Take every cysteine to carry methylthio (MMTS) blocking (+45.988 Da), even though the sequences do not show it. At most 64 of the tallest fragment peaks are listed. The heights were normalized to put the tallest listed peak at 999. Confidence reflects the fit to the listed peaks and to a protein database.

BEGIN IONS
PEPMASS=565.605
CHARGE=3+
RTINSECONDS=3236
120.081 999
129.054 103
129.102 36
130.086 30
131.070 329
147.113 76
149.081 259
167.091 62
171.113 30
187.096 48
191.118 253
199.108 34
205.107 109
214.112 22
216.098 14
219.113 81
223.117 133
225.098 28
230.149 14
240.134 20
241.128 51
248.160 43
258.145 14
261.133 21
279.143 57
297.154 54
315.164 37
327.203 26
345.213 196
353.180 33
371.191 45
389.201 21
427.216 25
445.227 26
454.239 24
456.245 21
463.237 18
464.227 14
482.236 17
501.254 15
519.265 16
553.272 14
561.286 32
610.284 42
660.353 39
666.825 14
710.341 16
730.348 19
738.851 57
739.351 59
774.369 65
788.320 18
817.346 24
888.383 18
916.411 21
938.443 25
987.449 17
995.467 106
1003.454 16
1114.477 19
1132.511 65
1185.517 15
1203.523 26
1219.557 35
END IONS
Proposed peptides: {"FAGSLSHGYDVSEPTK": "confident, 99%"}
Modifications: none; Chemical formula: C75H111N19O26; Theoretical neutral mass: 1693.7948 Da; Explained intensity: 57%; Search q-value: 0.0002; Taxon: Marchantia polymorpha; Precursor neutral mass: 1693.793 Da; Specificity: one end was not made by the enzyme
Interpreted peaks: imm F 120.081, a2 191.118, y3 345.213, y9 995.467, b2 219.113, y1 147.113, y15++ 774.369, b8-H2O 739.351, y14++ 738.851, y2 248.160, y11++ 610.284, y6 660.353, y1-H2O 129.102, y11 1219.557, internal-PT 199.108, y5 561.286, y1-NH3 130.086, internal-PT-CO 171.113, internal-SH 225.098, y3-H2O 327.203, y8 938.443, y4-H2O 456.245, internal-GSL-H2O 240.134, y13++ 710.341, y12++ 666.825, internal-GSL 258.145, y2-H2O 230.149, internal-AGS 216.098

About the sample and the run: The sample derives from Marchantia polymorpha. Proteolysis: trypsin. Fragment spectra were generated by HCD and measured on Orbitrap Exploris 480.